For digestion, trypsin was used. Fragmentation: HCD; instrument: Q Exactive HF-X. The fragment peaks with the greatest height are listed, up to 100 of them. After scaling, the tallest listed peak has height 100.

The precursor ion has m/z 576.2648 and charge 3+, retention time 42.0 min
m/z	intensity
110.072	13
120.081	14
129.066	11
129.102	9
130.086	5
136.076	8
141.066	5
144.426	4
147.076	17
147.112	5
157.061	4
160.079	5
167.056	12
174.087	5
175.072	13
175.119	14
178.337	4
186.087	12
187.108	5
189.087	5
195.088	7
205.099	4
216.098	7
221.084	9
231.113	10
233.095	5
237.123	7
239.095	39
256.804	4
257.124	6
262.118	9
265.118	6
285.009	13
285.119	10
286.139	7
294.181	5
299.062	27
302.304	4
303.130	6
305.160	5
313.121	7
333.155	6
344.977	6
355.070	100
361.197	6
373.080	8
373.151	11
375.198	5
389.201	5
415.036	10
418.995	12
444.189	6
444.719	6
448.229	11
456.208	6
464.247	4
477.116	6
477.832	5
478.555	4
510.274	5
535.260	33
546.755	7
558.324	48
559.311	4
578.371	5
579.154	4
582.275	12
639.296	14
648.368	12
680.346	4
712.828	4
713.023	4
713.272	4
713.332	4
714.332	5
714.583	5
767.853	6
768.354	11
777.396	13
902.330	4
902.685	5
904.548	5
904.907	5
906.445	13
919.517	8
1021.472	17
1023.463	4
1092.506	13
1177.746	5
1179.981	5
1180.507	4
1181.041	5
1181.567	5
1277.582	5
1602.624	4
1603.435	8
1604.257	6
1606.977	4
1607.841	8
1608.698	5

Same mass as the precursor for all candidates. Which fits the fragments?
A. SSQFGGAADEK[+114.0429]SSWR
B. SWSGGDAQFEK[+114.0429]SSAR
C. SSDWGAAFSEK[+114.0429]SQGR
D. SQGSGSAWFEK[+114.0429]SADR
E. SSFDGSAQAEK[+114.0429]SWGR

Selected: A, SSQFGGAADEK[+114.0429]SSWR. b and y ions that find a matching peak: 16 for A, 1 for B, 2 for C, 2 for D and 2 for E.

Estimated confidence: 99%
Peak annotations:
y4+: 535.260
a2+: 147.076
y7+: 1021.472
imm F: 120.081
y11++: 639.296
y1+: 175.119
y6+: 906.445
y8+: 1092.506
y5+: 777.396
b2+: 175.072
GGA internal: 186.087
y9++: 582.275
y3+: 448.229
y13-NH3++: 768.354
b3-H2O+: 285.119
FGG internal: 262.118
y8++: 546.755
GGAA internal: 257.124
y13-H2O++: 767.853
y6-H2O++: 444.719
b3+: 303.130
QFG internal: 333.155
y2+: 361.197
y5++: 389.201
y11+: 1277.582
b2-H2O+: 157.061
y12++ isotope: 713.332
y12++: 712.828